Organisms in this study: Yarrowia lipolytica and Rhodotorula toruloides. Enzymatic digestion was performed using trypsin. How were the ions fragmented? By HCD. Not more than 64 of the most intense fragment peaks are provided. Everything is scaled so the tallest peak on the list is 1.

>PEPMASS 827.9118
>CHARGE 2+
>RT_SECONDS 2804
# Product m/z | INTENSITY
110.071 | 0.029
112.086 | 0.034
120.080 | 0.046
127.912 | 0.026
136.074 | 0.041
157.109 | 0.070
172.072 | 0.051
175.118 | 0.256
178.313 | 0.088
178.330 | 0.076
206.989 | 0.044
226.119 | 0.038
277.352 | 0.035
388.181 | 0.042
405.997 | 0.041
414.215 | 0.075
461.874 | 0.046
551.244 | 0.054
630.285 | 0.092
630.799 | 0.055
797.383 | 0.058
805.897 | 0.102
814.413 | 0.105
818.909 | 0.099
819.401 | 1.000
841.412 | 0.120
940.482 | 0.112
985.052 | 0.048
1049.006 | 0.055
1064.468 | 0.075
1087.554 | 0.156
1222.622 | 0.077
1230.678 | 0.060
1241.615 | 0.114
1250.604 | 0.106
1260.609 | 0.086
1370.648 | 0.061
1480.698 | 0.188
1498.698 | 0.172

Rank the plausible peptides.
RQEAINEVFYTER (prob. 0.99)

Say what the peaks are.
112.09 = immonium R-NH3, 120.08 = immonium F, 136.07 = immonium Y, 157.11 = y1-H2O, 175.12 = y1, 388.18 = y3-NH3, 414.22 = b3, 551.24 = y4-NH3, 797.38 = y6-NH3, 814.41 = y6, 818.91 = precursor-H2O++, 819.40 = precursor-NH3++, 841.41 = b7, 940.48 = b8, 1087.55 = b9, 1222.62 = a10, 1241.62 = y10, 1250.60 = b10, 1370.65 = y11, 1480.70 = b12, 1498.70 = y12

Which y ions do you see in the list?
y1, y6, y10, y11 and y12.

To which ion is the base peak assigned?
The peak at m/z 819.401 belongs to precursor-NH3++, i.e. the whole peptide after loss of ammonia.